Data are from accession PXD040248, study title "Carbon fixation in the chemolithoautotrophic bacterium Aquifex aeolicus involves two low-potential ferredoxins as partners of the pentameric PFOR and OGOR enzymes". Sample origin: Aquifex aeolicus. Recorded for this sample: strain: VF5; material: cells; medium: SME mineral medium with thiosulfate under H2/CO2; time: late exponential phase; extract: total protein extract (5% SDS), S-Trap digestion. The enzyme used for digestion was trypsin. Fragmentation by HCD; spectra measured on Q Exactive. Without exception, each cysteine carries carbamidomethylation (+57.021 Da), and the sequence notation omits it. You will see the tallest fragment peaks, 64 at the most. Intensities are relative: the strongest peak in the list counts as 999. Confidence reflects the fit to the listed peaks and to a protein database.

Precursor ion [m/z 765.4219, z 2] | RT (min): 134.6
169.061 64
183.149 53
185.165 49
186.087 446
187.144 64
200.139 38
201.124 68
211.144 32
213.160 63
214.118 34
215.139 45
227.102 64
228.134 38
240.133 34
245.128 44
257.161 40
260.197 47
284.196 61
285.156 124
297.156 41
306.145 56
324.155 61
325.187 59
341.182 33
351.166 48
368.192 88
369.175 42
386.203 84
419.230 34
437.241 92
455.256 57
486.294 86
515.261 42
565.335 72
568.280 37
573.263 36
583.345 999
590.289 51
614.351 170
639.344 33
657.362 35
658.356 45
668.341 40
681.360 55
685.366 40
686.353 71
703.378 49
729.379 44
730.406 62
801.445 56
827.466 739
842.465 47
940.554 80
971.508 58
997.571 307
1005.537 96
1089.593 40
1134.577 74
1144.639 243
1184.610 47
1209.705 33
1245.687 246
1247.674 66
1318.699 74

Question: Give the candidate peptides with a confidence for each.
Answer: ANVTFGLPFPPEIK
P(correct): 0.99

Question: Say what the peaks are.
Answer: y2 at 260.20, y4 at 486.29, y5 at 583.35, y6 at 730.41, y7 at 827.47, y8 at 940.55, y9 at 997.57, y10 at 1144.64, y11 at 1245.69, b2 at 186.09, b3 at 285.16, b4 at 386.20, b6 at 590.29, b7 at 703.38, y5-H2O at 565.34, b2-NH3 at 169.06, b4-H2O at 368.19, b4-NH3 at 369.18, b5-H2O at 515.26, b6-NH3 at 573.26, b7-H2O at 685.37, b7-NH3 at 686.35, a3 at 257.16, internal LP-CO at 183.15, internal VT at 201.12, internal LP at 211.14, internal NV at 214.12, internal PE at 227.10, internal PF at 245.13, internal TFG at 306.15, internal PPE at 324.16, internal TFGL at 419.23, internal PPEI at 437.24, internal PFPPE at 568.28, internal PFPPEI at 681.36

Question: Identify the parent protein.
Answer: Universal stress protein Aq_178 (aq_178, O66565), residues 47 to 60.

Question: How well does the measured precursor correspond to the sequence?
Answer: A theoretical m/z of 765.4218 puts the error at +0.2 ppm.

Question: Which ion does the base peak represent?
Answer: The peak at m/z 583.345 is assigned to y5, which represents the last 5 residues (PPEIK), charge 1+.

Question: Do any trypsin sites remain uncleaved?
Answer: No missed cleavages.